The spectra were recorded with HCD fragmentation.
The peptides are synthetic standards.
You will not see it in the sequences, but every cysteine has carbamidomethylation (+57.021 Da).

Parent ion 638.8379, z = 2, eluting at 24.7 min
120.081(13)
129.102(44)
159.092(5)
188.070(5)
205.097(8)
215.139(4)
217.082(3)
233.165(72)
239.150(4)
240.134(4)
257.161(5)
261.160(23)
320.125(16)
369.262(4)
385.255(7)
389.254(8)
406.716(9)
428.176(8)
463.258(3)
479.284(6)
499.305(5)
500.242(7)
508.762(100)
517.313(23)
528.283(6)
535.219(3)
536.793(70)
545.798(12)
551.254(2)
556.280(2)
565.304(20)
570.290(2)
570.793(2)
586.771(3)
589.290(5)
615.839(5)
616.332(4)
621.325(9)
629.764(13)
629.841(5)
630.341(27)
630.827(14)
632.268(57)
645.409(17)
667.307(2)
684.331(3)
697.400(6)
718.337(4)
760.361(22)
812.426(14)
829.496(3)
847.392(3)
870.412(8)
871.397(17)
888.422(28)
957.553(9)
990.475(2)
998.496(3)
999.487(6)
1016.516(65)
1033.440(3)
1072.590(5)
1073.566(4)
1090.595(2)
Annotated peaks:
205.097,y1
320.125,y2
535.219,y4
632.268,y5
760.361,y6
888.422,y7
1016.516,y8
508.762,y8^2
565.304,y9^2
261.160,b2
389.254,b3
517.313,b4
645.409,b5
829.496,b7
957.553,b8
479.284,b8^2
536.793,b9^2
870.412,y7-18
871.397,y7-17
999.487,y8-17
499.305,b4-18
528.283,b9-17^2
233.165,a2
257.161,int. KQ
385.255,int. KQK
428.176,int. PSQD
120.081,imm. F
159.092,imm. W
Candidate: FIKQKPSQDW (0.99)
Mods: none
Formula: C60H89N15O16
Mass error: +0.1 ppm
Explained intensity: 72%
Cleavages seen: 9 of 9
Precursor neutral mass: 1275.661 Da